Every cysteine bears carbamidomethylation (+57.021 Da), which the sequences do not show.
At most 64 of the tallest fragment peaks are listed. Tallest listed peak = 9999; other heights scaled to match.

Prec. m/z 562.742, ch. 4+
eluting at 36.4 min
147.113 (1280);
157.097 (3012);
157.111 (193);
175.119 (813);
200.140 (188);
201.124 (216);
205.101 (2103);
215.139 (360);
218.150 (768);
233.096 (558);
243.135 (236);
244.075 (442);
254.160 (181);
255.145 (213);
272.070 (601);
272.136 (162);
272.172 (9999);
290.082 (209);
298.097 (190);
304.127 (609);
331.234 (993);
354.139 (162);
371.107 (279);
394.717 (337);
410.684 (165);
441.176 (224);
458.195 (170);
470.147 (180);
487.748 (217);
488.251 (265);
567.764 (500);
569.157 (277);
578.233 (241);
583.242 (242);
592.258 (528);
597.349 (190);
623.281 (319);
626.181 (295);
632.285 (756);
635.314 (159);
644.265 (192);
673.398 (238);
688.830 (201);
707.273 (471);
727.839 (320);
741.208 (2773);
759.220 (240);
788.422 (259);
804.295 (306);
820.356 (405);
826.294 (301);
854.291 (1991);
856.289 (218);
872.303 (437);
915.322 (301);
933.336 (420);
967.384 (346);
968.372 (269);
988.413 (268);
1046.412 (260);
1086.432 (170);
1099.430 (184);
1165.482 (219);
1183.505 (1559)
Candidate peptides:
#1 ECCHGDLLECADDRADLAK | near certain
PTMs: only the fixed ones; Calculated monoisotopic mass: 2246.9355 Da; Share of listed intensity explained: 34%; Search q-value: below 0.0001; Measured neutral mass: 2246.939 Da; Order not shown by the fragments: E1-C2, C3-D6, A11-D12, R14-D16
Fragment annotation: y1+ (147.113) | y2+ (218.150) | y3+ (331.234) | y6+ (673.398) | y7+ (788.422) | y7++ (394.717) | y9++ (487.748) | y10++ (567.764) | y11++ (632.285) | y12++ (688.830) | b2+ (290.082) | b6+ (759.220) | b7+ (872.303) | y2-H2O+ (200.140) | y2-NH3+ (201.124) | y11-H2O++ (623.281) | b2-H2O+ (272.070) | b4-H2O+ (569.157) | b5-H2O+ (626.181) | b6-H2O+ (741.208) | b6-H2O++ (371.107) | b7-H2O+ (854.291) | b8-H2O+ (967.384) | internal CHGD (470.147) | y9++ 13C (488.251)

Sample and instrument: This sample is of Bos taurus origin. Experimental condition: material: anterior pituitary; time: 21 weeks of age. The digestion used trypsin. MS instrument: Q Exactive HF | fragmentation: HCD.